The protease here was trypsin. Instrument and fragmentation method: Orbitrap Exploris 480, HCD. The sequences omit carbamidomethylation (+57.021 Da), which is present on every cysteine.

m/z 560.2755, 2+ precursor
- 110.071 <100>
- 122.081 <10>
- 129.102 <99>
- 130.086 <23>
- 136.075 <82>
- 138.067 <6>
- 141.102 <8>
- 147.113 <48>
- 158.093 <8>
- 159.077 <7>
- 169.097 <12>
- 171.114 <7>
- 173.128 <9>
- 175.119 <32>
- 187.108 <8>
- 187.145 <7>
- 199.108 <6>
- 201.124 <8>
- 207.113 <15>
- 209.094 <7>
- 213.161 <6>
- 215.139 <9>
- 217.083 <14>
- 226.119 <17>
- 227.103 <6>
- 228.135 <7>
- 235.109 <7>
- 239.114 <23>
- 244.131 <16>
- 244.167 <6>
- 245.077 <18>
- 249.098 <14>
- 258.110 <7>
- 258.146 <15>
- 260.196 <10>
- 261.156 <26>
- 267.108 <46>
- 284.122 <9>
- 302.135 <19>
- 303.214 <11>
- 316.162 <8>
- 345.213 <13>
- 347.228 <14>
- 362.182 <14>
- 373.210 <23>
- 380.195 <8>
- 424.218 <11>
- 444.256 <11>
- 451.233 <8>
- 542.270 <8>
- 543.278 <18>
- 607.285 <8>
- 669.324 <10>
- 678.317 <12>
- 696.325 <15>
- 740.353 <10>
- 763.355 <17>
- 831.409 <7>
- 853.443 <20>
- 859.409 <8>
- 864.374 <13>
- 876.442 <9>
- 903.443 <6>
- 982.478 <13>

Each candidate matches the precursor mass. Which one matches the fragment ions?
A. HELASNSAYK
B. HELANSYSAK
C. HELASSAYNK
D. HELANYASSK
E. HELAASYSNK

HELASSAYNK (C).

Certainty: near certain, 99%
Ions assigned: 110.071 = imm. H; 129.102 = y1-18; 130.086 = y1-17; 136.075 = imm. Y; 147.113 = y1; 159.077 = internal AS; 207.113 = internal AY-28; 235.109 = internal AY; 239.114 = a2; 244.131 = y2-17; 249.098 = b2-18; 261.156 = y2; 267.108 = b2; 362.182 = b3-18; 380.195 = b3; 424.218 = y3; 451.233 = b4; 607.285 = b6-18; 669.324 = y6; 678.317 = b7-18; 696.325 = b7; 740.353 = y7; 853.443 = y8; 859.409 = b8; 982.478 = y9